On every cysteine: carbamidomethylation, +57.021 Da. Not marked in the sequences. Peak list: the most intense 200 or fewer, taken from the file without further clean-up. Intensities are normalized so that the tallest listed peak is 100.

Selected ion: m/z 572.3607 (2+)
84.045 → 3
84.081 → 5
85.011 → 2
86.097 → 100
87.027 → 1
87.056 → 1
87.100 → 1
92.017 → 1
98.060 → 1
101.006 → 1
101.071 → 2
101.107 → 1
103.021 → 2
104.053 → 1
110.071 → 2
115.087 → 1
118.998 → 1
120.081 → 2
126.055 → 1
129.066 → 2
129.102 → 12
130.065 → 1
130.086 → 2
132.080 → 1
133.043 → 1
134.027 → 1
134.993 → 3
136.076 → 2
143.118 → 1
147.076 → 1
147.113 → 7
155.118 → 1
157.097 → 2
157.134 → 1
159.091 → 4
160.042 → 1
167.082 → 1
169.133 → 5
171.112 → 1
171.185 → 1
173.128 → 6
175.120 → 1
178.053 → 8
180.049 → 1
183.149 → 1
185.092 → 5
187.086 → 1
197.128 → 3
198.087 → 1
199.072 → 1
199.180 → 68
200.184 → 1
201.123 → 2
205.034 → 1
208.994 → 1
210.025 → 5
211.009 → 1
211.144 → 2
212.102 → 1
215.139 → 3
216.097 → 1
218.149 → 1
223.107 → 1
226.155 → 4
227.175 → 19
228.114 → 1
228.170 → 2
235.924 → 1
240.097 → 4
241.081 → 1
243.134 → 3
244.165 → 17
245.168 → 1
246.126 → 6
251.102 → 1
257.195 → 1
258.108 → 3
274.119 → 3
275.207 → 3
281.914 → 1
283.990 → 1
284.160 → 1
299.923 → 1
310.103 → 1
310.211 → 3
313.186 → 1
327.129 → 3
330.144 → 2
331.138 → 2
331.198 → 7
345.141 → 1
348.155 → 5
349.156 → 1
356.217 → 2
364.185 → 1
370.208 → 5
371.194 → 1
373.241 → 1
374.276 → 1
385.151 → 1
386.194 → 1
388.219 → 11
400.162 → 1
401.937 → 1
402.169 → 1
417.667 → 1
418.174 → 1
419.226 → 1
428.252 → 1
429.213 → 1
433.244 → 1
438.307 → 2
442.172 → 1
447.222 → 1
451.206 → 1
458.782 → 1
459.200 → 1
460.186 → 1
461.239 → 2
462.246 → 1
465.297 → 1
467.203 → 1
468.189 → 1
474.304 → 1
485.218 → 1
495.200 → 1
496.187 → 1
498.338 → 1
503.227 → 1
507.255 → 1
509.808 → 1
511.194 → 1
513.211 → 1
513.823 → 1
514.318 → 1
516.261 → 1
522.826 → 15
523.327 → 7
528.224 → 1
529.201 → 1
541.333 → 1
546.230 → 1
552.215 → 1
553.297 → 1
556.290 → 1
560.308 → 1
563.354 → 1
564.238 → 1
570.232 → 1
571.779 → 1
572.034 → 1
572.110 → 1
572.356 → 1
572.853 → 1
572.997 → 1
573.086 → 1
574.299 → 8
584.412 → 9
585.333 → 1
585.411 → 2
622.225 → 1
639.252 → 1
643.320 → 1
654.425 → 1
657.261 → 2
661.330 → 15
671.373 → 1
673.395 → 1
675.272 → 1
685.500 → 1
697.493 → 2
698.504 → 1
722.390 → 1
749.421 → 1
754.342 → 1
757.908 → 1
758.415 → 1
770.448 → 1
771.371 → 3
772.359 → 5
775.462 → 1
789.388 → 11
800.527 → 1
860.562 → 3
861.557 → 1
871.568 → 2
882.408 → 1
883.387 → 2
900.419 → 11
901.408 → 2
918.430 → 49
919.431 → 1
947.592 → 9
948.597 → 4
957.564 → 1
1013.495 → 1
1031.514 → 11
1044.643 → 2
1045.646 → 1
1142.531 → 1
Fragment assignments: 84.081 (Imm-K-NH3) | 86.097 (Imm-L/I) | 87.100 (Imm-L/I 13C) | 101.107 (Imm-K) | 129.102 (y1-H2O) | 130.086 (y1-NH3) | 136.076 (Imm-Y) | 147.113 (y1) | 169.133 (a2) | 197.128 (b2) | 257.195 (y2-H2O) | 275.207 (y2) | 284.160 (b3) | 310.211 (int(PLV)) | 330.144 (int(PSY-H2O)) | 348.155 (int(PSY)) | 349.156 (int(PSY) 13C) | 364.185 (int(SYI)) | 374.276 (y3) | 419.226 (a4) | 429.213 (b4-H2O) | 438.307 (int(PLVK)) | 447.222 (b4) | 461.239 (int(PSYI)) | 462.246 (int(PSYI) 13C) | 465.297 (y8-H2O 2+) | 474.304 (y8 2+) | 513.823 (y9-H2O 2+) | 522.826 (y9 2+) | 523.327 (y9 2+ 13C) | 560.308 (b5) | 563.354 (precursor-H2O 2+) | 572.356 (precursor 2+) | 572.853 (precursor 2+ 13C) | 584.412 (y5) | 585.411 (y5 13C) | 671.373 (int(PSYIPL)) | 697.493 (y6) | 770.448 (b7) | 860.562 (y7) | 861.557 (y7 13C) | 947.592 (y8) | 948.597 (y8 13C) | 1044.643 (y9) | 1045.646 (y9 13C)
Possible peptides: {"VPSYIPLVKK": "fairly confident, 90%"}
Formula: C56H94N12O13 | Cleavages seen: 8 of 9 | Organism: Homo sapiens | Termini: one end was not made by the enzyme

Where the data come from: Species in the dataset: Homo sapiens and Mus musculus. Digest: trypsin. Which instrument? Q Exactive.